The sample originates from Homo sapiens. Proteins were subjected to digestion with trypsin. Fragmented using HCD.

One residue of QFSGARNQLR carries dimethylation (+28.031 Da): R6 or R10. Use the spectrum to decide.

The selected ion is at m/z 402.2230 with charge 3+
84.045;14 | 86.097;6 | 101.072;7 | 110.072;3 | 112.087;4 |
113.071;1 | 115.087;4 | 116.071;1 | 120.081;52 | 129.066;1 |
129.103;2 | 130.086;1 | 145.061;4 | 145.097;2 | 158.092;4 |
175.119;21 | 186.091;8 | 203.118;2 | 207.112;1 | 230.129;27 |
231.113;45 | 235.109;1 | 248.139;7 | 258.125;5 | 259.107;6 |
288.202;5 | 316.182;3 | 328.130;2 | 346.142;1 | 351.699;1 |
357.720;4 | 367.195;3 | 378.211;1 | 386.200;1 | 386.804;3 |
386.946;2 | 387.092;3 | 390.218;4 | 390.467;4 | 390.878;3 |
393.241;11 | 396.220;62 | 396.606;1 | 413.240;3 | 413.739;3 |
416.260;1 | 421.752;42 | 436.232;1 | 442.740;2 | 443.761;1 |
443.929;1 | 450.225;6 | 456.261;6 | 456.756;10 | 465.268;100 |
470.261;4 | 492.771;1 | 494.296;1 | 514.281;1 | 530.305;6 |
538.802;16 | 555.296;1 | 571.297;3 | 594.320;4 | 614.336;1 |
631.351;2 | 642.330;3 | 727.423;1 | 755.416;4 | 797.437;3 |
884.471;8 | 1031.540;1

A modification at R6 accounts for y1 at 175.119, y2 at 288.202 and y4 at 530.305, whereas one at R10 does not. Position of the modification: R6. Written out: QFSGAR(me2)NQLR.

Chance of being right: 90%
Annotated peaks:
ion	m/z
y8++	465.268
precursor-H2O+++	396.220
F immonium	120.081
y7++	421.752
y1	175.119
y9++	538.802
Q-NH3 immonium	84.045
y6++	393.241
y8-NH3++	456.756
a1	101.072
a2	248.139
b8-H2O++	450.225
L/I immonium	86.097
y4	530.305
y8-H2O++	456.261
b2-NH3	259.107
y2	288.202
b2-H2O	258.125
y1-NH3	158.092
y5++	357.720
SG internal	145.061
R-NH3 immonium	112.087
y7-NH3++	413.240
b3-NH3	346.142
y3	416.260
b7-H2O++	386.200
GA internal	129.066
FS internal	235.109
FS-CO internal	207.112